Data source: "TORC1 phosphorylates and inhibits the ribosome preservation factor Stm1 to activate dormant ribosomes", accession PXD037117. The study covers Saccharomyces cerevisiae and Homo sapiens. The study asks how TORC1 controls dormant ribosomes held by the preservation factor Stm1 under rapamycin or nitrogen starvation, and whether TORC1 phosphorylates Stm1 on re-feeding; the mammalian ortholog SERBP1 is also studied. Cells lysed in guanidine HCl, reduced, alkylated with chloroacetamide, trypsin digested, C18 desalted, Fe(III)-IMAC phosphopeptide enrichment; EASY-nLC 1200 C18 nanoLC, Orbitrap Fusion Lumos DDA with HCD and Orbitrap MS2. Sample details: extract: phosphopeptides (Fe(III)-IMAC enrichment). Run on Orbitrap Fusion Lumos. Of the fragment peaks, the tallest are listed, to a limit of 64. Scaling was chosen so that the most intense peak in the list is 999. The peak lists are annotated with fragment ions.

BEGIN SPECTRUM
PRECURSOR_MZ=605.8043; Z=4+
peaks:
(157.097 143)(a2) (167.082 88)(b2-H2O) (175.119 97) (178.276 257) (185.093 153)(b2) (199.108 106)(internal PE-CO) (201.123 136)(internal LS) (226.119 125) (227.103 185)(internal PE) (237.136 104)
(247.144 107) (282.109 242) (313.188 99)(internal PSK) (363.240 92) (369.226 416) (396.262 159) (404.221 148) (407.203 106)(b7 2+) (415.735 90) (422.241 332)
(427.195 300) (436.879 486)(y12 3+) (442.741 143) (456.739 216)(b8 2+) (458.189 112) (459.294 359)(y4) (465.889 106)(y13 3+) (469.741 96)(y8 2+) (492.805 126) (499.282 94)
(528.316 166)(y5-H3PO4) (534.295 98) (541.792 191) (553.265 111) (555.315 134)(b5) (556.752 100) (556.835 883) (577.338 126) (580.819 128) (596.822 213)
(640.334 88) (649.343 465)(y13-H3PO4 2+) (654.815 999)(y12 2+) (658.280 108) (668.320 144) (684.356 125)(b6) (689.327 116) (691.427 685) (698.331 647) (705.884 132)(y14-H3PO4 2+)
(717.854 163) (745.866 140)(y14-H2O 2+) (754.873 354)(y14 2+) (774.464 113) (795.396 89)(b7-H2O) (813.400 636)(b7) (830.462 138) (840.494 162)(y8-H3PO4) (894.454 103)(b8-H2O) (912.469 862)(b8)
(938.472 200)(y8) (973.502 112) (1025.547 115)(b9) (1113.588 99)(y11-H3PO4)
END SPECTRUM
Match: SPEKIEEVLSPEGSPSKS(ph)PSKK
Probability correct: 95%
Modifications: phosphorylation on S18
Monoisotopic mass: 2419.1884 Da
Mass error: -0.1 ppm
Intensity explained: 50%
Observed mass: 2419.188 Da